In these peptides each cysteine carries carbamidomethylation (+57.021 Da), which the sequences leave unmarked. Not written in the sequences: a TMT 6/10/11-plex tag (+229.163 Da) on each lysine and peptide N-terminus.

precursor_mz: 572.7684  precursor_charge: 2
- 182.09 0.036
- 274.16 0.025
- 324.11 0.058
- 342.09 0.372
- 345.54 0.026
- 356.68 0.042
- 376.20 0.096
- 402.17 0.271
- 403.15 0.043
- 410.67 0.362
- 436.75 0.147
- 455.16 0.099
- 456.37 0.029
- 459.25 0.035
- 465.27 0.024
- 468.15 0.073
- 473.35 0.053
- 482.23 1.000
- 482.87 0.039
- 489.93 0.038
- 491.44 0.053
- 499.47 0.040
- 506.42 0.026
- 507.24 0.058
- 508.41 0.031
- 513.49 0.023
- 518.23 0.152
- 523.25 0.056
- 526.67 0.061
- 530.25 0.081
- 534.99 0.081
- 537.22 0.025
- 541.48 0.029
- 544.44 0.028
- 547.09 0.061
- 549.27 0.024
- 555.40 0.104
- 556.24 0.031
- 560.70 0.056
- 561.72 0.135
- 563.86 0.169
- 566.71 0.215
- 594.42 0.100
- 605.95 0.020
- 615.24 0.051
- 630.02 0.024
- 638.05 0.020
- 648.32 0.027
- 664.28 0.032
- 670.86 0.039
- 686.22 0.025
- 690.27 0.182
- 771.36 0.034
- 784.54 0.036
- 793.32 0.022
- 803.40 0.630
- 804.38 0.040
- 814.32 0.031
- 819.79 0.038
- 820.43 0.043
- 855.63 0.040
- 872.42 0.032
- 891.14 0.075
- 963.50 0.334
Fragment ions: 182.09: y1, 342.09: y2, 455.16: y3, 615.24: y4, 686.22: y5, 814.32: y6, 459.25: b2, 530.25: b3, 690.27: b4, 803.40: b5, 963.50: b6, 324.11: y2-H2O, 563.86: prec-H2O²⁺, 804.38: b5 M+1
First choice: TQACLCY 99%
Explained intensity: 34% | Bonds covered: 6 of 6 | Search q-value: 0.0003 | Protein: Protein transport protein Sec31A (Sec31a, Q9Z2Q1) | Residues: 686-692 | Residues the ladder does not order: none

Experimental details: The sample is from Rattus norvegicus. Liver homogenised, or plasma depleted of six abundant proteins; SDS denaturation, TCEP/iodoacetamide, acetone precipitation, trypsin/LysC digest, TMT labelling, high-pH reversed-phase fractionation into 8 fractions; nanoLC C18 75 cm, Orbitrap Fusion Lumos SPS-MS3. Experimental condition: strain: Han Wistar (RjHan:WI); time: 12 weeks on diet; diet: CDAA and CSAA animals mixed in one TMT plex. Proteins were cut into peptides with trypsin. How were the spectra acquired? On Orbitrap Fusion Lumos, using CID. Fragment masses are of low resolution, good to about 0.5 m/z.